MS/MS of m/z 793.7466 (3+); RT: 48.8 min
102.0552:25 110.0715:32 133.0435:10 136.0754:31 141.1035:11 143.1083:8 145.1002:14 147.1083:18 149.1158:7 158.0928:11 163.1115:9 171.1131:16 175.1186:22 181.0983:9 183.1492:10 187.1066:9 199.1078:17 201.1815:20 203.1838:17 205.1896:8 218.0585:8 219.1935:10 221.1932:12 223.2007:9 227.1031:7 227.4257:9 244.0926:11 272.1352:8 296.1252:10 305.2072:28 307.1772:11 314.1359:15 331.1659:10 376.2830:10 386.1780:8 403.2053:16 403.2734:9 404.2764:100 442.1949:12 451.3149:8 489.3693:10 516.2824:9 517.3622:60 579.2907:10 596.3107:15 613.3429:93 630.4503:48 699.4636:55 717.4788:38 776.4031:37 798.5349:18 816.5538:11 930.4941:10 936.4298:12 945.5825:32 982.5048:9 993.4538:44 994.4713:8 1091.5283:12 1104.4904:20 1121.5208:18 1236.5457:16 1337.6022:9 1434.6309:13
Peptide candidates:
#1 (itraq8)-VLLSVEPTDQGC(cam)YPLNNR, 0.99
Elemental formula: C96[13C]7H167N28[15N]O33S | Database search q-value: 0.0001 | Precursor neutral mass: 2378.218 Da
Labelled peaks: 175.1186 [y1]; 403.2053 [y3]; 516.2824 [y4]; 613.3429 [y5]; 307.1772 [y5++]; 776.4031 [y6]; 936.4298 [y7]; 993.4538 [y8]; 1121.5208 [y9]; 1236.5457 [y10]; 1337.6022 [y11]; 1434.6309 [y12]; 404.2764 [b1]; 517.3622 [b2]; 630.4503 [b3]; 717.4788 [b4]; 816.5538 [b5]; 945.5825 [b6]; 158.0928 [y1-NH3]; 272.1352 [y2-NH3]; 386.1780 [y3-NH3]; 596.3107 [y5-NH3]; 1104.4904 [y9-NH3]; 699.4636 [b4-H2O]; 798.5349 [b5-H2O]; 376.2830 [a1]; 489.3693 [a2]; 171.1131 [PT-CO internal]; 181.0983 [PT-H2O internal]; 187.1066 [SV internal]; 199.1078 [PT internal]; 218.0585 [GC(cam) internal]; 227.1031 [EP internal]; 244.0926 [DQ internal]; 296.1252 [PTD-H2O internal]; 314.1359 [PTD internal]; 442.1949 [PTDQ internal]; 102.0552 [imm E]; 133.0435 [imm C(cam)]; 136.0754 [imm Y]

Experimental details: Material from Capra hircus was analysed. Sample conditions: strain: Anhui white goat; material: ovary; itraq mix: prepubertal and pubertal ovaries. Enzymatic digestion was performed using trypsin. Tandem mass spectra were obtained on Q Exactive HF.